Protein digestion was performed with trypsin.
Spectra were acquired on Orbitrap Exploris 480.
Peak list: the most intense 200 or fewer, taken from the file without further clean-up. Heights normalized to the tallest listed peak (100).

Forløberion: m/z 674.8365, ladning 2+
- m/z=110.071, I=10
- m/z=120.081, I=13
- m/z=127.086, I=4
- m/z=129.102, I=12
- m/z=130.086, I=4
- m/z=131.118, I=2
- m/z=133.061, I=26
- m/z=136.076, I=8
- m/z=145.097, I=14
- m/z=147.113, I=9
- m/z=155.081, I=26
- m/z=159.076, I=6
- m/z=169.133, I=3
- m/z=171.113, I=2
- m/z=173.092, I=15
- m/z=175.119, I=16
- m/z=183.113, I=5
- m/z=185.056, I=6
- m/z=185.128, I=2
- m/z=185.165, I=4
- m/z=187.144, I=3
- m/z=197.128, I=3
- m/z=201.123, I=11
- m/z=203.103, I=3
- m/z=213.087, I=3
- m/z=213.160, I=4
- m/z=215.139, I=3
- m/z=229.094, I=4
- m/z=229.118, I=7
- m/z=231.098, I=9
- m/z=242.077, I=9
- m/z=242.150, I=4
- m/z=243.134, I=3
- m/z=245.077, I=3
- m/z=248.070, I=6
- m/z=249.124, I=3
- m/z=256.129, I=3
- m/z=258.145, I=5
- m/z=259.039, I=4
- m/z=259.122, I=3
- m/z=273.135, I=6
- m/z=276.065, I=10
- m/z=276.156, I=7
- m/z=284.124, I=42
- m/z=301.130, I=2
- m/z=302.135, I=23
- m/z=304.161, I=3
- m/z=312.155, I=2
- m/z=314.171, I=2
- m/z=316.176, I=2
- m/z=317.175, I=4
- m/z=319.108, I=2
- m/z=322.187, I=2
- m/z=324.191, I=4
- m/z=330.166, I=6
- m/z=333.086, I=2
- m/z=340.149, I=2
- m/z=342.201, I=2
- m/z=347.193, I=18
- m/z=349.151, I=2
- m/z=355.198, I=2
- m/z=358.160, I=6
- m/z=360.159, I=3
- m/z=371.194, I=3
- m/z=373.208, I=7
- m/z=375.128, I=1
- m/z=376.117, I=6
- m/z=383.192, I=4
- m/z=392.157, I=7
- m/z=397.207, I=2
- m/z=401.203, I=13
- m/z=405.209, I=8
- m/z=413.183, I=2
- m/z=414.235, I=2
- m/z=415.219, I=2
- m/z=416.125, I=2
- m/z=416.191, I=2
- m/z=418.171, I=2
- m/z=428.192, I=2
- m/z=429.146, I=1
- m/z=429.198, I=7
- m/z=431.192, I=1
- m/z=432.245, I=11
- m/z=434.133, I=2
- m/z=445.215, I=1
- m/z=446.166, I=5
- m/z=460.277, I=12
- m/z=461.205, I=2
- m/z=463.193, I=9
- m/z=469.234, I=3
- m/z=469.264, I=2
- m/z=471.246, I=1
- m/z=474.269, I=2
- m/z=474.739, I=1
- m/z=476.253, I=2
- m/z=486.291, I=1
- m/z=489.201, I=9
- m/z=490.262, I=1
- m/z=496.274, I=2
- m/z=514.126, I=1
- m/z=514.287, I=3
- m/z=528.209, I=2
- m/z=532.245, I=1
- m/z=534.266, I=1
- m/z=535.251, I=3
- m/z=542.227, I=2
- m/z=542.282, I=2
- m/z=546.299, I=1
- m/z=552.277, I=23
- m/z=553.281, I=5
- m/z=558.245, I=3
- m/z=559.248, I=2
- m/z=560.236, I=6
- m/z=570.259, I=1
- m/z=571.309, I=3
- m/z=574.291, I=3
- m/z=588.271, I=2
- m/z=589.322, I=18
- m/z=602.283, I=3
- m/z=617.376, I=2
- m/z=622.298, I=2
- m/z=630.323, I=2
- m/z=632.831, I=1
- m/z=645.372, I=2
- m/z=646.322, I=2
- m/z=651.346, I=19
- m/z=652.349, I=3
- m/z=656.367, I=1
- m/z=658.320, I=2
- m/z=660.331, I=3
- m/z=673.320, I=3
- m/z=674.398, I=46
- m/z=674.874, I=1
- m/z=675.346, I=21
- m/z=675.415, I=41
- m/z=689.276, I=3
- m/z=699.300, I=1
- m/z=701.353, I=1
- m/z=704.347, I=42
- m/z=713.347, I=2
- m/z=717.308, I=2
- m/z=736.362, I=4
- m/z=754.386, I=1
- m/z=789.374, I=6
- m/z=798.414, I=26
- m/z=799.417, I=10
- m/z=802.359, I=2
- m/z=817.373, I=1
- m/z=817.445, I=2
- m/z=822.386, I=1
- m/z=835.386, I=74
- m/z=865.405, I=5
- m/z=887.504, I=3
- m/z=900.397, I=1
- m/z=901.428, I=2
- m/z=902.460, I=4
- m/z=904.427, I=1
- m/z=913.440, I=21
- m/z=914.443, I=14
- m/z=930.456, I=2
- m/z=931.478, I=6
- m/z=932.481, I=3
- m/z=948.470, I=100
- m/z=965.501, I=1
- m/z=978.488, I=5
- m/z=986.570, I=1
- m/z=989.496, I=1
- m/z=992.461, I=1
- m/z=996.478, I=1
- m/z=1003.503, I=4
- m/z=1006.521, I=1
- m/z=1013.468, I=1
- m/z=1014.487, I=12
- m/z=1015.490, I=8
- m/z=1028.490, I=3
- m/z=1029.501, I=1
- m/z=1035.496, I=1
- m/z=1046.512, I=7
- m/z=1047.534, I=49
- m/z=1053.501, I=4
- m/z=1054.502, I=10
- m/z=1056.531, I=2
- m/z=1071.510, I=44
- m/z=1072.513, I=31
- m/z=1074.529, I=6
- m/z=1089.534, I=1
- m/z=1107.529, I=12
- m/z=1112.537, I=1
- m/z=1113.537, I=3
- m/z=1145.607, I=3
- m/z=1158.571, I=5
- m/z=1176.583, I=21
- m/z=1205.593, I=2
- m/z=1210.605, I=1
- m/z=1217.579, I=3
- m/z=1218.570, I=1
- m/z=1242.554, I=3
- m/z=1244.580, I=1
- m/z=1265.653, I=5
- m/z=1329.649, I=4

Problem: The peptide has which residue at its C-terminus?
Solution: Lysine [K].

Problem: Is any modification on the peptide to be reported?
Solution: Negative.

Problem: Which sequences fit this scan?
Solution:
- ATEVLMDELAEK: 0.99

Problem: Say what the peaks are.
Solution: 129.102 (y_1-H2O), 130.086 (y_1-NH3), 145.097 (a_2), 147.113 (y_1), 155.081 (b_2-H2O), 173.092 (b_2), 185.128 (internal-LA), 185.165 (internal-VL-CO), 201.123 (internal-EV-CO), 203.103 (internal-TE-CO), 213.087 (internal-TE-H2O), 213.160 (internal-VL), 215.139 (internal-EL-CO), 229.118 (internal-EV), 231.098 (internal-TE), 243.134 (internal-EL), 245.077 (internal-DE), 258.145 (y_2-H2O), 276.156 (y_2), 284.124 (b_3-H2O), 302.135 (b_3), 314.171 (internal-ELA), 324.191 (internal-EVL-H2O), 330.166 (y_3-NH3), 340.149 (internal-DEL-H2O), 342.201 (internal-EVL), 347.193 (y_3), 358.160 (internal-DEL), 360.159 (internal-LMD), 373.208 (a_4), 376.117 (internal-MDE), 383.192 (b_4-H2O), 401.203 (b_4), 429.198 (internal-DELA), 460.277 (y_4), 474.739 (y_8++), 486.291 (a_5), 489.201 (internal-LMDE), 496.274 (b_5-H2O), 514.287 (b_5), 571.309 (y_5-H2O), 589.322 (y_5), 704.347 (y_6), 817.373 (y_7-H2O), 835.386 (y_7), 930.456 (y_8-H2O), 948.470 (y_8), 1047.534 (y_9), 1158.571 (y_10-H2O), 1176.583 (y_10)